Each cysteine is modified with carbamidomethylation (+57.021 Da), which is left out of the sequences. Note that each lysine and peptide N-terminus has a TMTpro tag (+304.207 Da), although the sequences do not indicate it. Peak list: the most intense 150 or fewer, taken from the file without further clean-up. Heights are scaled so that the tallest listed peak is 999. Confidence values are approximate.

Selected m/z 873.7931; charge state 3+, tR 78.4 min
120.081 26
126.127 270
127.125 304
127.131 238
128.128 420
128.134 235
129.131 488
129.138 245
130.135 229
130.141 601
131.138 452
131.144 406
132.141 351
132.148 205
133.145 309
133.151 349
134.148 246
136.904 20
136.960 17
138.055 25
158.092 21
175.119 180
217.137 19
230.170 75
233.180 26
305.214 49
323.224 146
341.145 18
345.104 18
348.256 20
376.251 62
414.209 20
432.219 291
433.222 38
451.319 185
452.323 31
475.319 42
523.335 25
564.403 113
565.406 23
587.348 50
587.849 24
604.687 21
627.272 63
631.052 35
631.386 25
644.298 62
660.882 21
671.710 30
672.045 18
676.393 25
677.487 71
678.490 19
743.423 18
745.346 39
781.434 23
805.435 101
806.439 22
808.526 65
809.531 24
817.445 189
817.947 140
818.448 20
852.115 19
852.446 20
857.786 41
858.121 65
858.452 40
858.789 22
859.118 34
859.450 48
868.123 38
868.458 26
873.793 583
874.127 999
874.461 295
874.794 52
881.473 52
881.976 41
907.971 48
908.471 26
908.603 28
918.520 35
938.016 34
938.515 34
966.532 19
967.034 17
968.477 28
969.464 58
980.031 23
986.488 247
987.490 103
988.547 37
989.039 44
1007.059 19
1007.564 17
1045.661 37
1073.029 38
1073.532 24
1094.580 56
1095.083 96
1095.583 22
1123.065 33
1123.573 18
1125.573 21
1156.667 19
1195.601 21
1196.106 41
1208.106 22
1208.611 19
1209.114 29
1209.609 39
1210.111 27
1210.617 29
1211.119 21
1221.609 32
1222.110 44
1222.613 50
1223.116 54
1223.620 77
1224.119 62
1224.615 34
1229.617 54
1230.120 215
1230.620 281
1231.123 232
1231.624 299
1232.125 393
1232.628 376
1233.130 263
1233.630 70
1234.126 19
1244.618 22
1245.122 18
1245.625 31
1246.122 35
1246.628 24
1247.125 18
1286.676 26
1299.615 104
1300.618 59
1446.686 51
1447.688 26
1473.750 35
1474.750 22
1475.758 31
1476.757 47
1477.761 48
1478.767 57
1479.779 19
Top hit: AVSNEIVRFPTDQLTPDQER (very strong)
Mods: only the fixed ones; Chemical formula: C107[13C]7H184N30[15N]2O38; Calculated monoisotopic mass: 2618.3625 Da; Precursor error: -1.9 ppm; Cleavages seen: 13 of 19; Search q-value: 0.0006; Protein match: Myeloperoxidase (MPO, P05164); Position in protein: 229-248; Organism: Homo sapiens; Residues whose order the peaks leave open: S3-N4, V7-R8, P10-D12, P16-D17, Q18-E19
Peak annotations: 874.127 -> p+++ isotope, 130.141 -> reporter ion, 873.793 -> p+++, 129.131 -> reporter ion, 131.138 -> reporter ion, 128.128 -> reporter ion, 131.144 -> reporter ion, 132.141 -> reporter ion, 133.151 -> reporter ion, 133.145 -> reporter ion, 127.125 -> reporter ion, 874.461 -> p+++ 2nd isotope, 432.219 -> y(3), 126.127 -> reporter ion, 986.488 -> y(8), 134.148 -> reporter ion, 129.138 -> reporter ion, 127.131 -> reporter ion, 128.134 -> reporter ion, 130.135 -> reporter ion, 132.148 -> reporter ion, 817.445 -> b(12)++, 175.119 -> y(1), 817.947 -> b(12)++ isotope, 1299.615 -> y(11), 987.490 -> y(8) isotope, 805.435 -> b(5), 1095.083 -> b(17)++ isotope, 627.272 -> y(5)-NH3, 376.251 -> b(1), 644.298 -> y(5), 1300.618 -> y(11) isotope, 969.464 -> y(8)-NH3, 1094.580 -> b(17)++, 881.473 -> b(13)++, 874.794 -> p+++ 3rd isotope, 1446.686 -> y(12), 587.348 -> b(8)++, 305.214 -> intact tag, 907.971 -> y(15)++, 475.319 -> b(2), 881.976 -> b(13)++ isotope, 745.346 -> y(6), 868.123 -> p-NH3+++, 433.222 -> y(3) isotope, 1073.029 -> y(18)++, 988.547 -> b(15)++, 918.520 -> b(6), 938.016 -> b(14)++, 938.515 -> b(14)++ isotope, 968.477 -> y(8)-H2O, 1447.688 -> y(12) isotope, 868.458 -> p-NH3+++ isotope, 120.081 -> imm. F, 908.471 -> y(15)++ isotope, 676.393 -> b(4), 1073.532 -> y(18)++ isotope, 587.849 -> b(8)++ isotope, 980.031 -> b(15)-NH3++, 1095.583 -> b(17)++ 2nd isotope, 806.439 -> b(5) isotope, 660.882 -> b(9)++, 158.092 -> y(1)-NH3, 348.256 -> a(1), 414.209 -> y(3)-H2O, 818.448 -> b(12)++ 2nd isotope, 1156.667 -> b(8)-NH3, 341.145 -> int PDQ

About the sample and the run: Sample origin: Homo sapiens. Digest: trypsin. The measurements used Orbitrap Exploris 480 as the mass spectrometer and HCD for fragmentation.